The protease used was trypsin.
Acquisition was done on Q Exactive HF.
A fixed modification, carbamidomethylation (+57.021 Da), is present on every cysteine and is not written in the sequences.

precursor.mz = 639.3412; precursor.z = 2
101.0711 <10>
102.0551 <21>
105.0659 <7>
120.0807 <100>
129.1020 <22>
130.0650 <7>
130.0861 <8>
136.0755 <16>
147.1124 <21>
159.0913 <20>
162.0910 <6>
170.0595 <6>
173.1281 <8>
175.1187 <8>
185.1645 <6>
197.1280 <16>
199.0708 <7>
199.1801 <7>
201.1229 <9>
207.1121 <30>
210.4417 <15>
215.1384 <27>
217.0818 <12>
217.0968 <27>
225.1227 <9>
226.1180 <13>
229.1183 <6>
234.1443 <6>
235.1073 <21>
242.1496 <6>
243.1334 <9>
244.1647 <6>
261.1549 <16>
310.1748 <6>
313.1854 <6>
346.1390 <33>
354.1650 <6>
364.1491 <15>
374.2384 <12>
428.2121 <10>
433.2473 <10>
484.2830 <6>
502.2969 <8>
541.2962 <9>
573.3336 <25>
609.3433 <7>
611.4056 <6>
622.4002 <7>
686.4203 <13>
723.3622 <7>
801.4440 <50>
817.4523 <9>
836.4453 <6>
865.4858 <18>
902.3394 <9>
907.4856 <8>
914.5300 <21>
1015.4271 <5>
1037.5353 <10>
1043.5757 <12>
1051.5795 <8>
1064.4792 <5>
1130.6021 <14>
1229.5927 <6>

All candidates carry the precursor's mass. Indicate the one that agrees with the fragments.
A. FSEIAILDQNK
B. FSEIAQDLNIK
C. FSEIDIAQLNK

Answer: C
Matched b and y ion counts: 8 for A, 8 for B and 12 for C.

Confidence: firm, 99%
Peak annotations: y1 147.1124; y2 261.1549; y3 374.2384; y4 502.2969; y5 573.3336; y6 686.4203; y7 801.4440; y8 914.5300; y9 1043.5757; y10 1130.6021; b2 235.1073; b3 364.1491; y1-18 129.1020; y1-17 130.0861; y4-18 484.2830; b2-18 217.0968; b3-18 346.1390; a2 207.1121; int SE-18 199.0708; int ID-28 201.1229; int EI-28 215.1384; int SE 217.0818; int EI-18 225.1227; int ID 229.1183; int QL 242.1496; int EI 243.1334; int IAQ 313.1854; int DIAQ 428.2121; imm(Q) 101.0711; imm(E) 102.0551; imm(F) 120.0807